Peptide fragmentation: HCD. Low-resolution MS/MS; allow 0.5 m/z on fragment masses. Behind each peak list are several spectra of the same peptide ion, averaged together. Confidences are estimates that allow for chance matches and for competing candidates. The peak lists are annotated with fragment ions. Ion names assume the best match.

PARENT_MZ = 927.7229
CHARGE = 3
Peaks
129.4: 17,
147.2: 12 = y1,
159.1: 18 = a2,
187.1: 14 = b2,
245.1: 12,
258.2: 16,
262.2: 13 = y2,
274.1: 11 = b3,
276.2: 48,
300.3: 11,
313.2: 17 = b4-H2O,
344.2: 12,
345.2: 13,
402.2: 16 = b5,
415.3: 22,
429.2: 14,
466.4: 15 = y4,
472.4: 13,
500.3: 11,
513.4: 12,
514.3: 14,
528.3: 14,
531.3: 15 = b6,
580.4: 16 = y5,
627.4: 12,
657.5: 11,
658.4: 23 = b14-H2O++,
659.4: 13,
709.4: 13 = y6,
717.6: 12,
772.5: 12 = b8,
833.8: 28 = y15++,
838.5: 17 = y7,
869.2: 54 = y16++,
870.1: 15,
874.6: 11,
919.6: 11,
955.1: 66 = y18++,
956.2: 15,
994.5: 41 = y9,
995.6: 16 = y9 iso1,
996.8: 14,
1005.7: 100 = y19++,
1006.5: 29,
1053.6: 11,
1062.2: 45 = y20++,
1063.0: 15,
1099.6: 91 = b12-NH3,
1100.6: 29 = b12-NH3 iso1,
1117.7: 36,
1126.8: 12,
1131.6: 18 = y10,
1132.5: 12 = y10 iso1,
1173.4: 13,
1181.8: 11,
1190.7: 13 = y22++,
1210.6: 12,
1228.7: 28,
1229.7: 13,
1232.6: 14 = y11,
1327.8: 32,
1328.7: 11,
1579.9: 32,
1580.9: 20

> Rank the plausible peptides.
* DASGAEQLTGDAGC(+57.02)SETHGVEENGFDK: very strong, 99%

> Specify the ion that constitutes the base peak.
m/z 1005.7 represents y19++, namely the last 19 residues (TGDAGCSETHGVEENGFDK), charge 2+.

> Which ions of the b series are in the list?
b2, b3, b5, b6 and b8.